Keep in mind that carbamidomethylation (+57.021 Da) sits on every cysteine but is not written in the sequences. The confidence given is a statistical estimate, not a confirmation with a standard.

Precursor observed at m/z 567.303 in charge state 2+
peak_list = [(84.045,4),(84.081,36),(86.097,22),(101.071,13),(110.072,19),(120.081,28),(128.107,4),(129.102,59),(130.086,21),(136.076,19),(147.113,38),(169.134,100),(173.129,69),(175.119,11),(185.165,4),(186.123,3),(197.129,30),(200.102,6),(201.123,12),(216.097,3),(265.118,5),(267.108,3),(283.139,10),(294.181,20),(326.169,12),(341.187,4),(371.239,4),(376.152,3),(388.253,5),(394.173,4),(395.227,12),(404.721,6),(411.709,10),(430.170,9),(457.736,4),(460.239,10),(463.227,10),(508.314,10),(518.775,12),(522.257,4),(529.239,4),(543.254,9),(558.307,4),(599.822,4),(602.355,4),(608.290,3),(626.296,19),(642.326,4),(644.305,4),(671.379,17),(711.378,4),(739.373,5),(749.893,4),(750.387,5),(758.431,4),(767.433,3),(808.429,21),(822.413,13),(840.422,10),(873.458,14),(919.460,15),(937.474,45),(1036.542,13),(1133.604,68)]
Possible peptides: {"PVEHYLTFK": "firm, 99%"}
Calculated mass: 1132.5917 Da; Share of listed intensity explained: 70%; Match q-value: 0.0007; Protein match: sphingolipid C(9)-methyltransferase (SMACR_02133, A0A8S8ZW78); Organism: Sordaria macrospora; Observed mass: 1132.591 Da; Order not shown by the fragments: none
Peak assignments: 84.045 imm. E-H2O, 84.081 imm. K-NH3, 86.097 imm. L/I, 110.072 imm. H, 120.081 imm. F, 129.102 y1-H2O+, 130.086 y1-NH3+, 136.076 imm. Y, 147.113 y1+, 169.134 a2+, 197.129 b2+, 267.108 EH internal, 294.181 y2+, 326.169 b3+, 395.227 y3+, 404.721 y6++, 411.709 b7-H2O++, 430.170 EHY internal, 460.239 y7-H2O++, 463.227 b4+, 508.314 y4+, 518.775 y8++, 529.239 VEHY internal, 543.254 EHYL internal, 608.290 b5-H2O+, 626.296 b5+, 671.379 y5+, 711.378 a6+, 739.373 b6+, 808.429 y6+, 822.413 b7-H2O+, 840.422 b7+, 919.460 y7-H2O+, 937.474 y7+, 1036.542 y8+

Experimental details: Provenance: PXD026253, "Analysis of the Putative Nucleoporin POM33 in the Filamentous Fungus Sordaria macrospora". Source organism: Sordaria macrospora. The sample: material: mycelium; medium: biomalt maize medium (BMM), liquid; time: 3 days growth; extract: anti-TagRFP-T pulldown, in-gel tryptic digest. Proteolysis was carried out with trypsin. Spectra were acquired on Q Exactive HF. Peaks come from MaxQuant's processed lists, in which most multiply charged fragments are given as 1+.